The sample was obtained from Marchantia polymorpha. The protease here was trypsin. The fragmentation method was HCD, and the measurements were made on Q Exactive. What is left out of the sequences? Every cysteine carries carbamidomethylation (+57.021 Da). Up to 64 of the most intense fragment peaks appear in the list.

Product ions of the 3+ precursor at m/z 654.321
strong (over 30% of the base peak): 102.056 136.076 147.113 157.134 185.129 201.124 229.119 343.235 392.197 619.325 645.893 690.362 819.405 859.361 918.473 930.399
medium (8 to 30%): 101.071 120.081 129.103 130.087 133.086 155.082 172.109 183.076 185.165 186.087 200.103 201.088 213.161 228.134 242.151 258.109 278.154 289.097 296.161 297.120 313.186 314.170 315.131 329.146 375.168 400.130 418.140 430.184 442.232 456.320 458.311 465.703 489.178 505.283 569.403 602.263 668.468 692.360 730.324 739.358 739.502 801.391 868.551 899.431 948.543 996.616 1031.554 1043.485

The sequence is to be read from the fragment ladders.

The 3+ precursor ion, m/z 654.321, has neutral mass 1959.941 Da.

y series | from C-terminus | start H2O + H+ (19.018):
y1 147.113: +128.095 = K
y2 278.154: +131.041 = M
y3 392.197: +114.043 = N
y4 505.283: +113.086 = L/I
y5 619.325: +114.042 = N
y6 690.362: +71.037 = A
y7 819.405: +129.043 = E
y8 918.473: +99.068 = V
y9 1031.554: +113.081 = L/I
MH+ - last y ion: 929.39 = an unresolved gap

Stepping through the b ions from the N-terminus, beginning from a proton (1.007):
b2 185.129: +184.122 = possibly A + L/I
b3 314.170: +129.041 = E
b4 442.232: +128.062 = Q
b5 602.263: +160.031 = C(+57.02)
b6 730.324: +128.061 = Q
b7 859.361: +129.037 = E
b8 930.399: +71.038 = A
b9 1043.485: +113.086 = L/I

These steps get as far as [184.122 Da]EQCQEALVEANLNMK, leaving the gaps open. Each L may be isoleucine.

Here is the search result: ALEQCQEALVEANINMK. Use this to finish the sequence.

184.122 Da is AL, whose residues add up to 184.121.
Peptide mass: 1959.939 Da (calculated).

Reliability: 0.99
Peaks accounted for: 101.071 is immonium Q, 102.056 is immonium E, 129.103 is y1-H2O, 130.087 is y1-NH3, 147.113 is y1, 157.134 is a2, 183.076 is internal-EA-H2O, 185.129 is b2, 185.165 is internal-LV-CO, 186.087 is internal-AN, 201.088 is internal-EA, 201.124 is internal-VE-CO, 213.161 is internal-LV, 228.134 is internal-NI, 229.119 is internal-VE, 258.109 is internal-EQ, 278.154 is y2, 289.097 is internal-QC, 296.161 is b3-H2O, 297.120 is internal-EAN-H2O, 314.170 is b3, 315.131 is internal-EAN, 329.146 is internal-QEA, 375.168 is y3-NH3, 392.197 is y3, 400.130 is internal-EQC-H2O, 418.140 is internal-EQC, 442.232 is b4, 489.178 is internal-CQEA, 505.283 is y4, 602.263 is b5, 619.325 is y5, 690.362 is y6, 730.324 is b6, 801.391 is y7-H2O, 819.405 is y7, 859.361 is b7, 918.473 is y8, 930.399 is b8, 1031.554 is y9, 1043.485 is b9